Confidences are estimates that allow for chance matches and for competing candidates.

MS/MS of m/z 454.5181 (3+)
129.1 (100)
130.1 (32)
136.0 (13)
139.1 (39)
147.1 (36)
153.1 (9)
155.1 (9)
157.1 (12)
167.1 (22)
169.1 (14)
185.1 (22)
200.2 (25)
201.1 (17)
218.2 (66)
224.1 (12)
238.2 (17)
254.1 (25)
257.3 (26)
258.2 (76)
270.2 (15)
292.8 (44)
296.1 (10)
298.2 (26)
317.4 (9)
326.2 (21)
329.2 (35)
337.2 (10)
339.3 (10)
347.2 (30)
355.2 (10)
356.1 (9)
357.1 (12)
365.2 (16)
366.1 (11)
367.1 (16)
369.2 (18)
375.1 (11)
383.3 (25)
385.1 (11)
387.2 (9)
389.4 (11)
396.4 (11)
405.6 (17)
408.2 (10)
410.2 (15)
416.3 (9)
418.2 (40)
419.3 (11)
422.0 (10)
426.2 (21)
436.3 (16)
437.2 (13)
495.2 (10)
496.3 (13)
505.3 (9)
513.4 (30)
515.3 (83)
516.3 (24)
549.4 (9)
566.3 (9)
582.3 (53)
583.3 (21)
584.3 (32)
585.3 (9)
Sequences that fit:
* S[+79.9663]PSEAKS[+79.9663]PAEAK (0.90)
* SPS[+79.9663]EAKS[+79.9663]PAEAK (0.10)
Same sequence; the site is what is uncertain.
Molecular formula: C50H86N14O26P2; Bond coverage: 6 of 11; Protein match: Neurofilament heavy polypeptide (Nefh, P19246); Species: Mus musculus; Measured neutral mass: 1360.532 Da; Order not fixed by the main ion series: S1-P2, S3-S7
Peak identities, taking the likeliest candidate: [(129.1, "y1-H2O"), (515.3, "y5"), (258.2, "y5++"), (218.2, "y2"), (582.3, "b6-H3PO4"), (292.8, "y6-H3PO4++"), (418.2, "y4"), (147.1, "y1"), (347.2, "y3"), (200.2, "y2-H2O"), (254.1, "b3-H3PO4"), (516.3, "y5 13C"), (167.1, "b2-H3PO4"), (583.3, "b6-H3PO4 13C"), (419.3, "y4 13C"), (549.4, "y10++")]

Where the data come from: The origin of the sample is Mus musculus. MS/MS acquired on Orbitrap Fusion Lumos. Fragment tolerance: 0.5 m/z.